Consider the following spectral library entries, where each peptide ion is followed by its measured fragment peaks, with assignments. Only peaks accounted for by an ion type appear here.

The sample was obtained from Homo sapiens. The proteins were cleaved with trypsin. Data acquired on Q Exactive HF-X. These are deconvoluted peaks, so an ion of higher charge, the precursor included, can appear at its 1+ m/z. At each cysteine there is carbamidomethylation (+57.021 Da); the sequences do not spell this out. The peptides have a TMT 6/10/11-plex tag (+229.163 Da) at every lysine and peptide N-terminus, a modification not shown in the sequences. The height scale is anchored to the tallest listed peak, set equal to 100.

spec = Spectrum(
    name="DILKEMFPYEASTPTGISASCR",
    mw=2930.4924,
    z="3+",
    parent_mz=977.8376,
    peakList={102.06: (10, "immonium E"), 112.09: (6, "immonium R-NH3"), 120.08: (9, "immonium F"), 136.08: (10, "immonium Y"), 158.09: (6, "y1-NH3"), 175.12: (26, "y1"), 230.17: (55, "whole tag"), 238.12: (6, "int(PTG-H2O)"), 256.13: (8, "int(PTG)"), 318.12: (7, "y2-NH3"), 345.20: (36, "b1"), 369.21: (5, "int(PTGI)"), 390.17: (15, "int(PYE)"), 405.16: (6, "y3-NH3"), 422.18: (6, "y3"), 430.29: (8, "a2"), 458.28: (17, "b2"), 461.20: (7, "int(PYEA)"), 493.22: (6, "y4"), 571.37: (13, "b3"), 580.25: (15, "y5"), 750.36: (11, "y7"), 851.41: (9, "y8"), 928.63: (21, "b4"), 931.44: (6, "y9-NH3"), 948.46: (55, "y9"), 1029.67: (23, "a5"), 1049.51: (9, "y10"), 1057.67: (94, "b5"), 1136.54: (17, "y11"), 1160.71: (31, "a6"), 1188.71: (100, "b6"), 1207.58: (21, "y12"), 1307.78: (64, "a7"), 1335.78: (92, "b7"), 1336.62: (9, "y13"), 1432.83: (12, "b8"), 1499.68: (7, "y14"), 1567.90: (13, "a9"), 1595.90: (19, "b9")}
)
Match probability: 0.99